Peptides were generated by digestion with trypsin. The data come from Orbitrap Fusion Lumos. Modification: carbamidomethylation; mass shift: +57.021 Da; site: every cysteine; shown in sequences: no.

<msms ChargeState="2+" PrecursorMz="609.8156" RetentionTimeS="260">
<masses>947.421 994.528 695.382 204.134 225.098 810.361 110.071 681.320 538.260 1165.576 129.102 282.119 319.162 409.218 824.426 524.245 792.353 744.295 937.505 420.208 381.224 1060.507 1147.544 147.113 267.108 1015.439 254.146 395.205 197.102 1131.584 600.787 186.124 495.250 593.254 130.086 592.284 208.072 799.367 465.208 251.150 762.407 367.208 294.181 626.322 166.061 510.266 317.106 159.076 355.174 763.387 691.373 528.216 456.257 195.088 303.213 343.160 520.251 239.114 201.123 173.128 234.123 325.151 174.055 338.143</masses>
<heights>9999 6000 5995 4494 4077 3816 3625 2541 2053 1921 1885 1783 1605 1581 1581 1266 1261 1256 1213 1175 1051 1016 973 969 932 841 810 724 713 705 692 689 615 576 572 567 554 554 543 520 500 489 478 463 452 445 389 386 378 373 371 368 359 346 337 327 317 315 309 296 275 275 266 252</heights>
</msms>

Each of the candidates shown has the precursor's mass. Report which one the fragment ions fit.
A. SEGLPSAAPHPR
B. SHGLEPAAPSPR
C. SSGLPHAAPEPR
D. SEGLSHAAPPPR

B; SHGLEPAAPSPR.

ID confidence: high
Identified fragments: 110.07 is imm H | 197.10 is a2 | 225.10 is b2 | 282.12 is b3 | 367.21 is a4 | 395.21 is b4 | 456.26 is y4 | 510.27 is y5-NH3 | 524.25 is b5 | 695.38 is y7 | 824.43 is y8 | 937.51 is y9 | 994.53 is y10 | 1131.58 is y11